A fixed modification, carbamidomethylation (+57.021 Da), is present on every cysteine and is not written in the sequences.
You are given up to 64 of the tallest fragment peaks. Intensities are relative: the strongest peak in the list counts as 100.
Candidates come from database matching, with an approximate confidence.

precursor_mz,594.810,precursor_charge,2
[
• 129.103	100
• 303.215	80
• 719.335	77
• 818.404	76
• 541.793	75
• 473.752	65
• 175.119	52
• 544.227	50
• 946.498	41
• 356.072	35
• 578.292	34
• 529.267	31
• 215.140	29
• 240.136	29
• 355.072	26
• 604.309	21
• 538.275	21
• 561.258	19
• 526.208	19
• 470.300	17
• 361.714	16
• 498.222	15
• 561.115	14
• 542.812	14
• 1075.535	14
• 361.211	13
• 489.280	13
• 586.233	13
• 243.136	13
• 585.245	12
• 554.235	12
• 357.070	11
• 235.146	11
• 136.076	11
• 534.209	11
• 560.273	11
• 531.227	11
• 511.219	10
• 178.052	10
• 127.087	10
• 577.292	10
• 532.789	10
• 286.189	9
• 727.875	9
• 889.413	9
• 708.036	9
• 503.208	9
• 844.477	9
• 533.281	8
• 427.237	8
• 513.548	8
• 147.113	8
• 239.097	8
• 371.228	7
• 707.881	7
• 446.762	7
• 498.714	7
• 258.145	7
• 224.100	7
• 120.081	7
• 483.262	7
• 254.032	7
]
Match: IEKVDDNTVR (probable)
PTMs: none
Chemical formula: C49H85N15O19
Intensity explained: 36%
Bond coverage: 7 of 9
Neutral mass: 1187.605 Da
Peaks accounted for:
ion	m/z
y1+	175.119
a2+	215.140
b2+	243.136
b3+	371.228
b4+	470.300
y8++	473.752
y4+	489.280
y9-H2O++	529.267
y9++	538.275
y5+	604.309
y6+	719.335
y7+	818.404
y8+	946.498
y9+	1075.535

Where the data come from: Proteolytic enzyme: trypsin. MS2 spectra: HCD, acquired on LTQ Orbitrap Elite.